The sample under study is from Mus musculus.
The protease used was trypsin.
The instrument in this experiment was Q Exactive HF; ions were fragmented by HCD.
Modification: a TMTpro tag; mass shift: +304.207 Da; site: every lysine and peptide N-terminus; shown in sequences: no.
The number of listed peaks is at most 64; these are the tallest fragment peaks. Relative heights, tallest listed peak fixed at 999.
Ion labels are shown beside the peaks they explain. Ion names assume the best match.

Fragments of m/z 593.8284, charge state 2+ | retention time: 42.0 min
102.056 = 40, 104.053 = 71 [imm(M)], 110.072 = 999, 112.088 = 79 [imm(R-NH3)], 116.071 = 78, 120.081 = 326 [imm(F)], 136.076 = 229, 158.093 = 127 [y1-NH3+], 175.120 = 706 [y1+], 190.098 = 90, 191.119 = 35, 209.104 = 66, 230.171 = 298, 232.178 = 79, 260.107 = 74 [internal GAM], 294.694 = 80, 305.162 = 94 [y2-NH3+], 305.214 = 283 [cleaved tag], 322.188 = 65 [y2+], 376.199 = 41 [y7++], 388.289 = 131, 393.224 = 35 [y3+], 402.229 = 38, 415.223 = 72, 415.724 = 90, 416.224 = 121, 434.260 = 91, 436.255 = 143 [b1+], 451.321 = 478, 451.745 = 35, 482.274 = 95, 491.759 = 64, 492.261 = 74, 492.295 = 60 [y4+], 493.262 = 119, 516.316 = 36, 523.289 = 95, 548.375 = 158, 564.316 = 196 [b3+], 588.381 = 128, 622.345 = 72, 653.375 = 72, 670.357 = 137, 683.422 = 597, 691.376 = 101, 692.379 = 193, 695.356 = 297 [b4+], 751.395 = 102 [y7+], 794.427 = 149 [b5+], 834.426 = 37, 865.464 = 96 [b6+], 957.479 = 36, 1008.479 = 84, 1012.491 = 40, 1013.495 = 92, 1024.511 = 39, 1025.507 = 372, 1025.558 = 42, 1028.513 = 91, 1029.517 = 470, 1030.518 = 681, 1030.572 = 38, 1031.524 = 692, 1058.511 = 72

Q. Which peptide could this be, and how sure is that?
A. MGAMVAFR
Reliability: 99%

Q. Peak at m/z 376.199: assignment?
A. Ion: y7++. m/z: 376.199. Corresponds to the last 7 residues (GAMVAFR), charge 2+.

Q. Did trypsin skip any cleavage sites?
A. There are none.